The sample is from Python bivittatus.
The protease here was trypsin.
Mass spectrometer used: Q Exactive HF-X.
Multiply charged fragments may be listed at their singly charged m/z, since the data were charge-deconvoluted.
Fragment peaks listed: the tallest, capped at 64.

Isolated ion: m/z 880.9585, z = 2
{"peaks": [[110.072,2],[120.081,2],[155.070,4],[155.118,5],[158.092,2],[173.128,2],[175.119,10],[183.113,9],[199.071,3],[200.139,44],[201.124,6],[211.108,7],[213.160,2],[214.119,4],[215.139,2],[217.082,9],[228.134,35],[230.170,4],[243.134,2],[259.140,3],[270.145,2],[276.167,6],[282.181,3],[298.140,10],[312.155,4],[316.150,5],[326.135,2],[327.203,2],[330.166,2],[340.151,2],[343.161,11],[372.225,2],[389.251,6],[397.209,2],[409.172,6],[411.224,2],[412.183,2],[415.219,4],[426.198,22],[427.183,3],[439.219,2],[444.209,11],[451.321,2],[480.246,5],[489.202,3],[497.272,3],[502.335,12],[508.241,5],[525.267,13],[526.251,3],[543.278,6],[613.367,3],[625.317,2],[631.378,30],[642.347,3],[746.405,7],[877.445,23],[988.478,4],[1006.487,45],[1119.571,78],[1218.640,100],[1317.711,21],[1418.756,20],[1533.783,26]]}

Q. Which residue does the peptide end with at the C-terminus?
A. Arginine, symbol R.

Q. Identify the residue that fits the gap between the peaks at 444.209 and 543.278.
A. They sit 99.069 apart, and that matches valine (V) (residue mass 99.068).

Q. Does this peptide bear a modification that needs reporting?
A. No, nothing to report.

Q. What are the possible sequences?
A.
* NLDTVVIEMDELLTR [very high, 99%]

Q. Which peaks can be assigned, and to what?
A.
175.119: y1
276.167: y2
389.251: y3
502.335: y4
631.378: y5
746.405: y6
877.445: y7
1006.487: y8
1119.571: y9
1218.640: y10
1317.711: y11
1418.756: y12
1533.783: y13
228.134: b2
343.161: b3
444.209: b4
543.278: b5
642.347: b6
158.092: y1-NH3
259.140: y2-NH3
372.225: y3-NH3
613.367: y5-H2O
988.478: y8-H2O
211.108: b2-NH3
326.135: b3-NH3
426.198: b4-H2O
427.183: b4-NH3
525.267: b5-H2O
526.251: b5-NH3
625.317: b6-NH3
200.139: a2
173.128: TV-CO internal
183.113: TV-H2O internal
199.071: DT-H2O internal
201.124: TV internal
213.160: VI internal
215.139: LT internal
217.082: DT internal
243.134: IE internal
298.140: DTV-H2O internal
312.155: LDT-H2O internal
316.150: DTV internal
330.166: LDT internal
415.219: DTVV internal
489.202: IEMD internal

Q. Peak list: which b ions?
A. b2, b3, b4, b5 and b6.

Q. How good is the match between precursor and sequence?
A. The mass error is -0.1 ppm, as the calculated m/z is 880.9586.

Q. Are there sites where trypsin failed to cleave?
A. None were missed.